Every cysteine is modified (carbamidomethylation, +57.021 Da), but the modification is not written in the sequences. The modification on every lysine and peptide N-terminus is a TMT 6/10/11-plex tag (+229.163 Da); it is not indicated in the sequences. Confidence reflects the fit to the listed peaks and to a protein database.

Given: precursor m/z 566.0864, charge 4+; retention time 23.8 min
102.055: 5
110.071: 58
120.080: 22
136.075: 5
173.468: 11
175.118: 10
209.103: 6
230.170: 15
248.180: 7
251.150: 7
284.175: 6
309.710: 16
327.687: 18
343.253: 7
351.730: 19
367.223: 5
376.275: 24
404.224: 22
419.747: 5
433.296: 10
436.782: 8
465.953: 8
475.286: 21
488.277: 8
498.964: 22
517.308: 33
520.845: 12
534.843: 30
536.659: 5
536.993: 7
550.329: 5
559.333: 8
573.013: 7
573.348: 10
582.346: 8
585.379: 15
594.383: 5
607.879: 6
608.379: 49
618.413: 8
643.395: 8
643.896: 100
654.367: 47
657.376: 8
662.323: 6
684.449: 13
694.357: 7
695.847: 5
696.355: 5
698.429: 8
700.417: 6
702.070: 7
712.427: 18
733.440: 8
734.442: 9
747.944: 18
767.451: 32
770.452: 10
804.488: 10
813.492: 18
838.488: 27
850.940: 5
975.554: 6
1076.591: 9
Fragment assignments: {"y1 +R": 175.118, "y4 +AGT": 404.224, "y5 +L": 517.308, "y6 +H": 654.367, "y6^2": 327.687, "y7 +L": 767.451, "y8 +A": 838.488, "y8^2": 419.747, "y9 +H": 975.554, "y9^2": 488.277, "b2^2 +KD": 351.730, "b4^2 +IG": 436.782, "b6^2 +PV": 534.843, "b7^2 +F": 608.379, "b8^2 +A": 643.896, "b9^2 +H": 712.427, "b9^3": 475.286, "b10^2 +A": 747.944, "b10^3": 498.964, "b11^2 +L": 804.488, "b11^3": 536.659, "b12^3 +H": 582.346, "b2-18": 684.449, "internal-AH": 209.103, "internal-LH": 251.150, "immonium H": 110.071, "immonium F": 120.080, "cleaved tag": 230.170, "b11^3+i": 536.993}
Potential peptides:
1) KDIGPVFAHALHLAGTR - secure, 99%
Formula: C98[13C]8H171N27[15N]2O25; Monoisotopic mass: 2260.3210 Da; Cleavages seen: 11 of 16; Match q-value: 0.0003; From protein: Anthranilate phosphoribosyltransferase-like protein (CTHT_0034800, G0S6G1); Location: 246-262; Observed mass: 2260.316 Da; Stretches of unproven order: K1-D2, I3-G4, P5-V6, A14-T16

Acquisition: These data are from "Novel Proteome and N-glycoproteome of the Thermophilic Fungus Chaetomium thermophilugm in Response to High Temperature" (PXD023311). The sample originates from Thermochaetoides thermophila. Experimental condition: strain: CGMCC 3.17990; material: mycelium; medium: CCM medium; time: 3 days growth; temperature: 30, 50 and 55 °C mixed in one TMT set; fraction: 18. The digesting enzyme was trypsin. Spectra were recorded on Q Exactive Plus using HCD fragmentation.